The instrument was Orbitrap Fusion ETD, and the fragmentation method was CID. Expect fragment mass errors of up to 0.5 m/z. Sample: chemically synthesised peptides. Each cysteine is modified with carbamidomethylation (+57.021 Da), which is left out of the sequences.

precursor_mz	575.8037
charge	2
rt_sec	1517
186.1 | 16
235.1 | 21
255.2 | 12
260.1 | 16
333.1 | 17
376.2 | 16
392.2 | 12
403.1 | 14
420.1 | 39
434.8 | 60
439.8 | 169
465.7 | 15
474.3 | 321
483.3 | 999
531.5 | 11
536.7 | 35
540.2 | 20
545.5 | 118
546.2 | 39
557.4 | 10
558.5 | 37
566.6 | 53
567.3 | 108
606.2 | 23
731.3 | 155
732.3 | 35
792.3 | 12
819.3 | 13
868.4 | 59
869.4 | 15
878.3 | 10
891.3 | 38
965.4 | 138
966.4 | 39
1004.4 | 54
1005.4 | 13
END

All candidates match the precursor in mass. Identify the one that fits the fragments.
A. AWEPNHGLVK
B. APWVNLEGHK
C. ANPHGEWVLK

Answer C: ANPHGEWVLK.

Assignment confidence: 99%
Fragment annotation: y2 (260.1) | b4-NH3 (403.1) | b4 (420.1) | y7++ (434.8) | y8-H2O++ (474.3) | y8++ (483.3) | y4 (545.5) | parent-H2O++ (566.6) | b6 (606.2) | y6 (731.3) | y6 M+1 (732.3) | y7 (868.4) | y7 M+1 (869.4) | b8 (891.3) | y8 (965.4) | y8 M+1 (966.4) | b9 (1004.4) | b9 M+1 (1005.4)